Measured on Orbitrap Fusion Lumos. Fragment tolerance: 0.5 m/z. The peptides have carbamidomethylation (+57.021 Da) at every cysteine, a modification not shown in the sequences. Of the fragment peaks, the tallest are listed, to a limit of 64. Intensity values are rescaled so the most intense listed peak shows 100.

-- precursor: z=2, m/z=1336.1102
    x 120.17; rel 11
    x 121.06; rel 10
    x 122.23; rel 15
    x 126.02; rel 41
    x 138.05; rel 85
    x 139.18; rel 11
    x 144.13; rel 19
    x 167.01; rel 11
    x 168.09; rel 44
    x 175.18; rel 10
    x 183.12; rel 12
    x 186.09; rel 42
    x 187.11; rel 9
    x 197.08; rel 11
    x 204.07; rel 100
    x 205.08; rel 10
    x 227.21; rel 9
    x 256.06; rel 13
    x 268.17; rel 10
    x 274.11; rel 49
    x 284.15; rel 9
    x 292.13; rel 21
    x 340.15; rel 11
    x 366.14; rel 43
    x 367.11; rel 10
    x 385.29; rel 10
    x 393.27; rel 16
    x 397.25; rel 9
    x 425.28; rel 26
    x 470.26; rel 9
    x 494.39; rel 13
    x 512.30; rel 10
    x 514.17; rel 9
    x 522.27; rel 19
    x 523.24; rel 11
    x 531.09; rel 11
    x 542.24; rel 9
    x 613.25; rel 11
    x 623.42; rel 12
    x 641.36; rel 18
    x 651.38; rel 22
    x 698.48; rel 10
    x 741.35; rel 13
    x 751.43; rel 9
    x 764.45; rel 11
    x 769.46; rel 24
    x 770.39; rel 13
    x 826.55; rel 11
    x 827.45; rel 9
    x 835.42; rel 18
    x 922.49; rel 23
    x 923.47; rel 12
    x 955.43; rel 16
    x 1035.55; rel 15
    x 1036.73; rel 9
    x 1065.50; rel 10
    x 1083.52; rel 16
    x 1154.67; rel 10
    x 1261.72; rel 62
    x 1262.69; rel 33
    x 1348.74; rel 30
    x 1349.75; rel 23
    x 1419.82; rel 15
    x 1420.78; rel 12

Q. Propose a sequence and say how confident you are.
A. {"LS[Phospho]LESEGAGEGAAASPELSALEEAFR": "very likely, 95%", "LSLES[Phospho]EGAGEGAAASPELSALEEAFR": "long shot, 5%"}
The fragments leave the site open.

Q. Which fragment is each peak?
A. 120.17 = imm. F, 175.18 = y1+, 183.12 = b2-H3PO4+, 366.14 = a3+, 393.27 = y3+, 425.28 = b4-H3PO4+, 512.30 = b5-H3PO4+, 522.27 = y4+, 523.24 = b4+, 641.36 = b6-H3PO4+, 651.38 = y5+, 698.48 = b7-H3PO4+, 764.45 = y6+, 769.46 = b8-H3PO4+, 770.39 = b8-H3PO4+ 13C, 835.42 = y7+, 922.49 = y8+, 923.47 = y8+ 13C, 955.43 = b10-H3PO4+, 1035.55 = y9+, 1036.73 = y9+ 13C, 1083.52 = b12-H3PO4+, 1154.67 = b13-H3PO4+, 1261.72 = y11+, 1262.69 = y11+ 13C, 1348.74 = y12+, 1349.75 = y12+ 13C, 1419.82 = y13+, 1420.78 = y13+ 13C

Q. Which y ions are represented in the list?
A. y1, y3, y4, y5, y6, y7, y8, y9, y11, y12 and y13.

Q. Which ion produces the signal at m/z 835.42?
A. Peak at m/z 835.42, assigned y7+: the last 7 residues (ALEEAFR), charge 1+.

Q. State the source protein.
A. Tubulin polymerization-promoting protein (TPPP, O94811), residues 31 to 56.